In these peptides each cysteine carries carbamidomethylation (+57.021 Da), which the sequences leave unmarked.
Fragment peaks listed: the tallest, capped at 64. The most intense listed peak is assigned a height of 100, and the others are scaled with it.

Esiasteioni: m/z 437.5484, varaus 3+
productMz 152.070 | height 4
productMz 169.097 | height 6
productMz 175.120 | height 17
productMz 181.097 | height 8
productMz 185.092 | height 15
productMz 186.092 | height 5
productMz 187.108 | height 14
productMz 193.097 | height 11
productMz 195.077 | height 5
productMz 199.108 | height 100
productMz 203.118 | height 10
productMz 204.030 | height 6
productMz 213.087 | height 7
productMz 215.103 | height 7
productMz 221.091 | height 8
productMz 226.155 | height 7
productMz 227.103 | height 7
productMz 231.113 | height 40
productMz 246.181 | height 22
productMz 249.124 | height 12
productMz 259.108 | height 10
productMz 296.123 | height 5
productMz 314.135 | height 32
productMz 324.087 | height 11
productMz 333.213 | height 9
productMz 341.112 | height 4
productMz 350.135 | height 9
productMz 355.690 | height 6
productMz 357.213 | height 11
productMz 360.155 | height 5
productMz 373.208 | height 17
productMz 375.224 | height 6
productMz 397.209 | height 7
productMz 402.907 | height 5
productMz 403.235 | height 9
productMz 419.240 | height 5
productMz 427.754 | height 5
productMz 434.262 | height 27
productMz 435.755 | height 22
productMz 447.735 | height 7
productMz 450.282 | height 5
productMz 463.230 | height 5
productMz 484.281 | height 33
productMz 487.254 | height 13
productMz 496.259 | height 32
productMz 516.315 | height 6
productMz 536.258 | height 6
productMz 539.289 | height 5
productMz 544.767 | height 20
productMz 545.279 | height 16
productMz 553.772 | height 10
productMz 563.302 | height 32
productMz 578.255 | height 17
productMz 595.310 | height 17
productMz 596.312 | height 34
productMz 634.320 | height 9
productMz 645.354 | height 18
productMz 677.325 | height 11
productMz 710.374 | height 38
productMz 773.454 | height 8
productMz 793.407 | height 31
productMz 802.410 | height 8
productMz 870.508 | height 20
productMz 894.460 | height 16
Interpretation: KGNYDVFNPEK
ID confidence: 0.90
Monoisotopic mass: 1309.6303 Da
Protein: Hydrogenase large subunit (mbhL2, O67092)
Residues: 449-459
Species: Aquifex aeolicus
Neutral mass: 1309.623 Da
Residues whose order the peaks leave open: K1-Y4, P9-K11
Fragment assignments: y3 (373.21) | y3^2+ (187.11) | y4 (487.25) | y5 (634.32) | b4 (463.23) | b5 (578.26) | b6 (677.33) | b2-NH3 (169.10)

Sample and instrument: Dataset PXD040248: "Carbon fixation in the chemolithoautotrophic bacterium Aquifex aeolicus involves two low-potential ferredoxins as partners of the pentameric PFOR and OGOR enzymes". The sample was prepared from Aquifex aeolicus. Recorded for this sample: strain: VF5; material: cells; medium: SME mineral medium with H2/CO2 and thiosulfate; time: late exponential phase; extract: soluble fraction. The protease used was trypsin. Peptides were fragmented with HCD and the spectra were recorded on Q Exactive.